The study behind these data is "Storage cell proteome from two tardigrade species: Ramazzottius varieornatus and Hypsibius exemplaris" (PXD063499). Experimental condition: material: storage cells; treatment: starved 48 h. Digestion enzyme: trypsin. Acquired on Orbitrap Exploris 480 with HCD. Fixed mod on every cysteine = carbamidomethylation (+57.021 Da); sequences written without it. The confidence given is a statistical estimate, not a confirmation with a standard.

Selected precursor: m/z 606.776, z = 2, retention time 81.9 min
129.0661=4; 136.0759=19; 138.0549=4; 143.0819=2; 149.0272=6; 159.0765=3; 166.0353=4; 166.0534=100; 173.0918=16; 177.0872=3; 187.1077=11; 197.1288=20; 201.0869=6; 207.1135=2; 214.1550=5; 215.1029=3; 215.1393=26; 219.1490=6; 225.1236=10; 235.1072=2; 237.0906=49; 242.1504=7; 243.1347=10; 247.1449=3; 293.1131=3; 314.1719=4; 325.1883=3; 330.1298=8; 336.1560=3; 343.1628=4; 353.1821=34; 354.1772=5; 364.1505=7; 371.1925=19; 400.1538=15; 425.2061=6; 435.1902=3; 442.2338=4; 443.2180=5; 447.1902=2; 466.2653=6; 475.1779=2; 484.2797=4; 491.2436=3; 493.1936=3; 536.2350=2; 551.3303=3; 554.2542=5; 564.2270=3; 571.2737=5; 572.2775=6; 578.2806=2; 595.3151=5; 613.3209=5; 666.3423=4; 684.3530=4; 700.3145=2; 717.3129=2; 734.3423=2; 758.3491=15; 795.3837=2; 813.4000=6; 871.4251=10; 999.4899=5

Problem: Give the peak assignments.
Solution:
166.0534 y1
237.0906 y2
400.1538 y3
243.1347 b2
371.1925 b3
484.2797 b4
613.3209 b5
684.3530 b6
813.4000 b7
173.0918 y2-CH4SO
336.1560 y3-CH4SO
536.2350 y5-CH4SO
225.1236 b2-H2O
353.1821 b3-H2O
466.2653 b4-H2O
595.3151 b5-H2O
666.3423 b6-H2O
795.3837 b7-H2O
215.1393 a2
201.0869 int EA
207.1135 int YA-CO
214.1550 int IQ-CO
235.1072 int YA
242.1504 int IQ
293.1131 int EY
314.1719 int LEA
330.1298 int EAE
364.1505 int AEY
435.1902 int AEYA
493.1936 int EAEY
136.0759 Y immonium

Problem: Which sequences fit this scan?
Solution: EIQLEAEYAM[Oxidation]
Estimated probability: 0.99

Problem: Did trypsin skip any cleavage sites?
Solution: No site was missed.

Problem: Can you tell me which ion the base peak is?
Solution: At m/z 166.0534 the ion is y1, which denotes the last residue (M), charge 1+.

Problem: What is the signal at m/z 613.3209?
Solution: You are looking at b5 at m/z 613.3209, which corresponds to the first 5 residues (EIQLE), charge 1+.

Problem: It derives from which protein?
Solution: Cytosolic-abundant heat soluble protein 3 (CAHS3, J7M3T1, Ramazzottius varieornatus), residues 224 to 233; the same sequence is also encoded elsewhere (other genes: 2).